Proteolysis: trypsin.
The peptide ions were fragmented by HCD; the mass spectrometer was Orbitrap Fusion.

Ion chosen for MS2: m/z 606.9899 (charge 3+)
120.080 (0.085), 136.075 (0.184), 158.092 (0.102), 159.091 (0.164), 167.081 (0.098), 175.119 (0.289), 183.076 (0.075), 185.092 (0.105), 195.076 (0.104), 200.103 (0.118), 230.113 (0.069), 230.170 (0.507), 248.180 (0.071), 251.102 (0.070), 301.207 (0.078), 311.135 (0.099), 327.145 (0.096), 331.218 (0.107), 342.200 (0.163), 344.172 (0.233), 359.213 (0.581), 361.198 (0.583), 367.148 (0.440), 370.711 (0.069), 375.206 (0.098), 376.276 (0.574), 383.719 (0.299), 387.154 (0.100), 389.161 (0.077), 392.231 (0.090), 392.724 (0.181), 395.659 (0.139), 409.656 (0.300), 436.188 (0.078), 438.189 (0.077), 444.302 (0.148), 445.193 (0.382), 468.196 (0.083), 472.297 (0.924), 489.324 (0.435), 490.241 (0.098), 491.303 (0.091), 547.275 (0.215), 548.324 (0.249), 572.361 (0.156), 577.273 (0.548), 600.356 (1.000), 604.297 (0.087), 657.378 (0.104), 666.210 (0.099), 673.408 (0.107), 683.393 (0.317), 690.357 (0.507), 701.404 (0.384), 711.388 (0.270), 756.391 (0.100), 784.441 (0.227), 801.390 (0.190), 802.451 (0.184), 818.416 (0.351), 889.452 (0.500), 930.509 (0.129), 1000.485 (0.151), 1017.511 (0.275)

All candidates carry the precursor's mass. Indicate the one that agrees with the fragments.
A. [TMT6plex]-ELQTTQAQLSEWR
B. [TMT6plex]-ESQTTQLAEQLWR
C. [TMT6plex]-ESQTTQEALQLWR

A, that is, [TMT6plex]-ELQTTQAQLSEWR. How many b and y ions does each candidate match? 14 for A, 3 for B and 3 for C.

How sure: very strong, 99%
Matched peaks: 600.356 = b3, 472.297 = b2, 361.198 = y2, 359.213 = b1, 577.273 = y4, 230.170 = tag ion, 690.357 = y5, 889.452 = y7, 701.404 = b4, 818.416 = y6, 683.393 = b4-H2O, 175.119 = y1, 1017.511 = y8, 344.172 = y2-NH3, 784.441 = b5-H2O, 801.390 = y6-NH3, 802.451 = b5, 159.091 = imm W, 572.361 = a3, 1000.485 = y8-NH3, 444.302 = a2, 930.509 = b6, 200.103 = int. QA, 673.408 = a4, 331.218 = a1, 158.092 = y1-NH3, 490.241 = y3, 230.113 = int. QT